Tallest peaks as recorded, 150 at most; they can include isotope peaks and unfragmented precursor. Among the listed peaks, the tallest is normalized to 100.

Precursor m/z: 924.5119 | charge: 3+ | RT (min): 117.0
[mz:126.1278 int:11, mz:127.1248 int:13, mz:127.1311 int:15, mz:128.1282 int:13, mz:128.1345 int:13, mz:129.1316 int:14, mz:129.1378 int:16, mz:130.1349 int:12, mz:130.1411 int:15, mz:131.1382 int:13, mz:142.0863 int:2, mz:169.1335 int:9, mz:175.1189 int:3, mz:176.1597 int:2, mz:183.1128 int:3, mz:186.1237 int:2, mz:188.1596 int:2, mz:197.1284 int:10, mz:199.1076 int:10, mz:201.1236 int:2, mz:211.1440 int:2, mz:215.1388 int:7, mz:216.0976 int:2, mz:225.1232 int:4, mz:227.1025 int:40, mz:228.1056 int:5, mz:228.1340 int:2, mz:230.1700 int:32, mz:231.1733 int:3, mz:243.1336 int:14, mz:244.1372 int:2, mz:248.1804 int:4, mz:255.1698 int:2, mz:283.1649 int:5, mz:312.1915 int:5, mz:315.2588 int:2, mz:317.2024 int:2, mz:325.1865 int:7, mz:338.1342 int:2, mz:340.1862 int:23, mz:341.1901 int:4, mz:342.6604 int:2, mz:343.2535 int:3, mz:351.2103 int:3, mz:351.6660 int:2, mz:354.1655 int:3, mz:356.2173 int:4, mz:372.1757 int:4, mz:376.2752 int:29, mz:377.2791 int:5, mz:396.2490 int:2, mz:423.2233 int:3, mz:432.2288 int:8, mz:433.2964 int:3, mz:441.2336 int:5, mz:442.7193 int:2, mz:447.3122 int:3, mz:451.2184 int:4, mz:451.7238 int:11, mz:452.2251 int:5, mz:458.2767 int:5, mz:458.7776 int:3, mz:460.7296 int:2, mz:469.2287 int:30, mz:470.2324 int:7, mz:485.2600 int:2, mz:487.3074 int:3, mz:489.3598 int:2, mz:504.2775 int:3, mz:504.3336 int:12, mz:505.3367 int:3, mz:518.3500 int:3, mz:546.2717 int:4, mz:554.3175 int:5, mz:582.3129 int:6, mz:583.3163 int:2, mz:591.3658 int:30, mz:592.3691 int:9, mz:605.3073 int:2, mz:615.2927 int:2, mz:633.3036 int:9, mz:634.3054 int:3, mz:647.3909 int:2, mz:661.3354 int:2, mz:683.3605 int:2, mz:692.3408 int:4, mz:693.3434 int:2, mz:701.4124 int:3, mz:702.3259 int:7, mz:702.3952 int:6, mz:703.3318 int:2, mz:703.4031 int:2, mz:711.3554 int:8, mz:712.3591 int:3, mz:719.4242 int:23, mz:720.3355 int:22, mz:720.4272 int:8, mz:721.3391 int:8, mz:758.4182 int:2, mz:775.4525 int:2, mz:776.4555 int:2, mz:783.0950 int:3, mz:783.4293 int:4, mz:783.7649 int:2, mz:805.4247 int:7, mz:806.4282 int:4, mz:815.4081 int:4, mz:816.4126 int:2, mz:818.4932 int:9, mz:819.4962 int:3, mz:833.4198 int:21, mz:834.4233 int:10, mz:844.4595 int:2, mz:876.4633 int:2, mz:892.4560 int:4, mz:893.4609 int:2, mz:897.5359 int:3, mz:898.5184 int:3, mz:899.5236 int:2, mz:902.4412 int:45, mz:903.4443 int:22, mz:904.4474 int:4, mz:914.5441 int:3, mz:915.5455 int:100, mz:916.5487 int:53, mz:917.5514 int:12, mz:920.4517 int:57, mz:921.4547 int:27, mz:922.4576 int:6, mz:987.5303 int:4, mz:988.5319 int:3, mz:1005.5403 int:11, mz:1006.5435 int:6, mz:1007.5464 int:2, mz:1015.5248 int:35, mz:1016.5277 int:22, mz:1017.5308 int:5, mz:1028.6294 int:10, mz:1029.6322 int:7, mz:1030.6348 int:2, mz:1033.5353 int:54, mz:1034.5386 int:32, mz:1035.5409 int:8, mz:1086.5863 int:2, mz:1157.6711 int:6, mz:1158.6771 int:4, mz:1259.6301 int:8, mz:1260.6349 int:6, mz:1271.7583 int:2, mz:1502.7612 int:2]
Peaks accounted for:
- 376.28: y1 +K[TMT6plex]
- 504.33: y2 +Q
- 591.37: y3 +S
- 719.42: y4 +Q
- 818.49: y5 +V
- 915.55: y6 +P
- 458.28: y6(2+)
- 1028.63: y7 +I
- 1157.67: y8 +E
- 317.20: b1 +[TMT6plex]-S
- 432.23: b2 +D
- 546.27: b3 +N
- 633.30: b4 +S
- 720.34: b5 +S
- 833.42: b6 +I
- 920.45: b7 +S
- 1033.54: b8 +I
- 1259.63: b10 +PE
- 487.31: y2-NH3
- 701.41: y4-H2O
- 702.40: y4-NH3
- 351.21: y4-H2O(2+)
- 897.54: y6-H2O
- 898.52: y6-NH3
- 615.29: b4-H2O
- 702.33: b5-H2O
- 815.41: b6-H2O
- 902.44: b7-H2O
- 1015.52: b8-H2O
- 605.31: a4
- 692.34: a5
- 805.42: a6
- 892.46: a7
- 1005.54: a8
- 169.13: int(PV-CO)
- 183.11: int(SI-H2O)
- 197.13: int(PV)
- 199.11: int(PE-CO)
- 201.12: int(SI)
- 211.14: int(IP)
- 215.14: int(EI-CO)
- 216.10: int(QS)
- 225.12: int(EI-H2O)
- 227.10: int(PE)
- 228.13: int(VQ)
- 243.13: int(EI)
- 325.19: int(PVQ)
- 340.19: int(IPE)
- 354.17: int(EIE-H2O)
- 356.22: int(IEL)
- 372.18: int(EIE)
- 469.23: int(PEIE)
- 485.26: int(EIEL)
- 582.31: int(PEIEL)
- 711.36: int(PEIELE)
- 230.17: intact tag
- 126.13: tag reporter
- 127.12: tag reporter
- 127.13: tag reporter
- 128.13: tag reporter
- 128.13: tag reporter
- 129.13: tag reporter
- 129.14: tag reporter
- 130.13: tag reporter
- 130.14: tag reporter
- 131.14: tag reporter
- 228.11: int(PE) 13C
- 231.17: intact tag 13C
- 244.14: int(EI) 13C
- 341.19: int(IPE) 13C
- 377.28: y1 13C
- 458.78: y6(2+) 13C
- 470.23: int(PEIE) 13C
- 505.34: y2 13C
- 583.32: int(PEIEL) 13C
- 592.37: y3 13C
- 634.31: b4 13C
- 693.34: a5 13C
- 703.33: b5-H2O 13C
- 703.40: y4-NH3 13C
- 712.36: int(PEIELE) 13C
- 720.43: y4 13C
- 721.34: b5 13C
- 806.43: a6 13C
- 816.41: b6-H2O 13C
- 819.50: y5 13C
- 834.42: b6 13C
- 893.46: a7 13C
- 899.52: y6-NH3 13C
- 903.44: b7-H2O 13C
- 904.45: b7-H2O 13C2
- 916.55: y6 13C
- 917.55: y6 13C2
- 921.45: b7 13C
- 922.46: b7 13C2
- 1006.54: a8 13C
- 1007.55: a8 13C2
- 1016.53: b8-H2O 13C
- 1017.53: b8-H2O 13C2
- 1029.63: y7 13C
- 1030.63: y7 13C2
- 1034.54: b8 13C
- 1035.54: b8 13C2
- 1158.68: y8 13C
- 1260.63: b10 13C
Best match: [TMT6plex]-SDNSSISIPEIELEIPVQSQK[TMT6plex] (confidence 99%)
PTMs: a TMT 6/10/11-plex tag on the N-terminus and a TMT 6/10/11-plex tag on K21; Formula: C115[13C]8H205N27[15N]2O42; Calculated monoisotopic mass: 2770.5006 Da; Precursor mass error: +4.8 ppm; Matched intensity: 90%; Source protein: Zinc finger protein ZPR1 (Zpr1, Q9W379); Protein positions: 112-132; Neutral mass: 2770.514 Da; Residues whose order the peaks leave open: P9-E10, I11-L13

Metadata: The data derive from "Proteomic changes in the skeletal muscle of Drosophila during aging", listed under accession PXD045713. The sample analysed here came from Drosophila melanogaster. Conditions of this sample: run type: fraction series; strain: w1118; material: thorax (skeletal muscle), male; mixed conditions: age 1 week and 8 weeks; fraction: 14. Proteins were subjected to digestion with trypsin. Instrument and fragmentation method: Orbitrap Fusion, HCD.